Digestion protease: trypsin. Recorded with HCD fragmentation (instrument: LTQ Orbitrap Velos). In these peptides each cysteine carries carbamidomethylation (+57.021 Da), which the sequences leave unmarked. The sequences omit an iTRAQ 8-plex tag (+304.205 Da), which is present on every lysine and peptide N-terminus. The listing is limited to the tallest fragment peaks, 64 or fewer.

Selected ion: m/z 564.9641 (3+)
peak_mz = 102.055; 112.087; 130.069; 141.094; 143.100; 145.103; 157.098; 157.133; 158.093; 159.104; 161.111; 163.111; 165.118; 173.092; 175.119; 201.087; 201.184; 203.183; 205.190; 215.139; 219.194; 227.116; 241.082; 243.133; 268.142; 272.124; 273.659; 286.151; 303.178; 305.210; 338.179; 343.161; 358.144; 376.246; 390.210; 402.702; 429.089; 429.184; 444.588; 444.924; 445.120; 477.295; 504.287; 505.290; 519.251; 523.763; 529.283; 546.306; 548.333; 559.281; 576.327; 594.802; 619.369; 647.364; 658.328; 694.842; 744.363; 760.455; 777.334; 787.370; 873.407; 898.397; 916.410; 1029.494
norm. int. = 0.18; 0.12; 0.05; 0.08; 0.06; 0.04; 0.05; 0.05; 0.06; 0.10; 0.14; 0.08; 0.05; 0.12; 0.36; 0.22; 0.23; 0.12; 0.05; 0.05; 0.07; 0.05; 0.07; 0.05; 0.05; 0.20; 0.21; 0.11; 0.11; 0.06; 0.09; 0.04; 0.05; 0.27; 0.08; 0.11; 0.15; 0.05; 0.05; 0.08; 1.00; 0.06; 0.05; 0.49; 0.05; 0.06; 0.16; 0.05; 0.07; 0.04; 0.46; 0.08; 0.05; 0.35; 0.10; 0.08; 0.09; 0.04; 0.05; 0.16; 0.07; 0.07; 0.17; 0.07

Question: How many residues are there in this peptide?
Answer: 12 residues long.

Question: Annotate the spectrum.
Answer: 175.12 [y1], 303.18 [y2], 546.31 [y4], 273.66 [y4²⁺], 338.18 [y5²⁺], 402.70 [y6²⁺], 523.76 [y8²⁺], 559.28 [y9²⁺], 594.80 [y10²⁺], 376.25 [b1], 505.29 [b2], 576.33 [b3], 647.36 [b4], 760.46 [b5], 158.09 [y1-NH3], 286.15 [y2-NH3], 529.28 [y4-NH3], 658.33 [y5-NH3], 787.37 [y6-NH3], 916.41 [y7-NH3], 1029.49 [y8-NH3], 477.30 [a2], 548.33 [a3], 619.37 [a4], 173.09 [internal EA-CO], 201.09 [internal EA], 215.14 [internal LE-CO], 243.13 [internal LE], 272.12 [internal EAA], 102.06 [Imm-E], 112.09 [Imm-R-NH3], 305.21 [whole tag]

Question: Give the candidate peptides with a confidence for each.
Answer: AEAALEEESRQR
Est. probability: 99%

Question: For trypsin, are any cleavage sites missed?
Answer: The chain stayed uncut after R10, which makes 1.